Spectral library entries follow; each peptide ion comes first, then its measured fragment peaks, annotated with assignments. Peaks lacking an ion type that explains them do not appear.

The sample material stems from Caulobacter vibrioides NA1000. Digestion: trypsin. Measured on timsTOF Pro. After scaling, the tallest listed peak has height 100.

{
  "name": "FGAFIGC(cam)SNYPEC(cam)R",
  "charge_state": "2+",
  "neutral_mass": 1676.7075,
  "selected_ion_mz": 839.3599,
  "moz": [205.094, 276.133, 318.180, 335.148, 389.216, 395.207, 423.203, 464.193, 508.290, 536.286, 544.212, 561.243, 565.314, 593.308, 628.264, 724.305, 725.339, 735.332, 753.337, 830.856, 925.387, 954.417, 1085.414, 1117.467, 1142.434, 1255.519, 1677.713],
  "abundance": [3, 32, 2, 3, 11, 31, 34, 5, 36, 27, 6, 100, 12, 8, 3, 21, 6, 4, 7, 7, 22, 2, 16, 4, 76, 14, 93],
  "ann": ["b2", "b3", "internal-FIG", "y2", "internal-GAFI", "a4", "b4", "y3", "a5", "b5", "y4-NH3", "y4", "a6", "b6", "y10^2", "y5", "a7", "b7-H2O", "b7", "p-NH3^2", "y7", "b9", "y8", "b10", "y9", "y10", "p"]
}
Estimated confidence: 0.99